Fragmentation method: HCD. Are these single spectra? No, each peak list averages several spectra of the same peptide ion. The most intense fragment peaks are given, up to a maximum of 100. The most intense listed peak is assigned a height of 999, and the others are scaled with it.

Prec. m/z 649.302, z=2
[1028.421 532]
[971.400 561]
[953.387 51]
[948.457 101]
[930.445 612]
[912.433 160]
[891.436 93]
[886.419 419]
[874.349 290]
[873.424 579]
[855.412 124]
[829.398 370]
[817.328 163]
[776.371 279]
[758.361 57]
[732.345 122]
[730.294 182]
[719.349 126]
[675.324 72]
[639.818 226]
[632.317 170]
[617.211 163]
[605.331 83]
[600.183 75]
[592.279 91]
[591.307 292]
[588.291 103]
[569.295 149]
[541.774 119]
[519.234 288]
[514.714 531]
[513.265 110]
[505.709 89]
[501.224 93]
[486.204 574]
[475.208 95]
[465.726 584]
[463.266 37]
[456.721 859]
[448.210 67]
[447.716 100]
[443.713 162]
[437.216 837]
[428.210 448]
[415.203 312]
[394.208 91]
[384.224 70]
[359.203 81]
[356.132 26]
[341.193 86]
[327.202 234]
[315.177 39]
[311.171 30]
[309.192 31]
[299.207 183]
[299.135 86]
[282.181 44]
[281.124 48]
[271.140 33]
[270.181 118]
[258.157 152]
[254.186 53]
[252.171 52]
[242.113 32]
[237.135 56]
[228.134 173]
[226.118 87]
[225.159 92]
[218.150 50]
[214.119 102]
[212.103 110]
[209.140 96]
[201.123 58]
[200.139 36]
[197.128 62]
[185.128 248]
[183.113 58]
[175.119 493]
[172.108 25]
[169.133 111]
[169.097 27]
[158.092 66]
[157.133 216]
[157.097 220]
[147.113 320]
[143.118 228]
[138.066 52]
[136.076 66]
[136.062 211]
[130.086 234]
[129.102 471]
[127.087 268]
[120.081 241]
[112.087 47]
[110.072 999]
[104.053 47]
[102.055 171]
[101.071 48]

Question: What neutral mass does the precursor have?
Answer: 1296.589 Da, where the mass equals 2 times (m/z − 1.00728).

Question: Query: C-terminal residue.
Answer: Arginine, written R.

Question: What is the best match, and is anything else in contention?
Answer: VGIGPGSIC(+57.02)TT(+79.97)R
Confidence: very likely

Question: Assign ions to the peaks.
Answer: 112.087: imm. R-17, 129.102: a_2, 157.097: b_2, 158.092: y_1-17, 175.119: y_1, 183.113: int SI-18, 201.123: int SI, 212.103: int GPG, 228.134: int GIG, 242.113: int PGS, 252.171: b_3-18, 258.157: y_2-98, 270.181: b_3, 299.135: int GPGS, 299.207: a_4, 309.192: b_4-18, 327.202: b_4, 356.132: y_2, 359.203: y_3-98, 437.216: y_8-98^2, 463.266: b_6-18, 465.726: y_9-98^2, 486.204: y_8^2, 505.709: y_9-18^2, 514.714: y_9^2, 519.234: y_4-98, 600.183: y_4-17, 617.211: y_4, 632.317: y_5-98, 719.349: y_6-98, 730.294: y_5, 776.371: y_7-98, 817.328: y_6, 873.424: y_8-98, 874.349: y_7, 930.445: y_9-98, 953.387: y_8-18, 971.400: y_8, 1028.421: y_9

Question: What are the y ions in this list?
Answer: y1, y2, y4, y5, y6, y7, y8 and y9.

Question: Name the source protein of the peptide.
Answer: Inosine-5'-monophosphate dehydrogenase (guaB, P0ADG7), residues 297 to 308.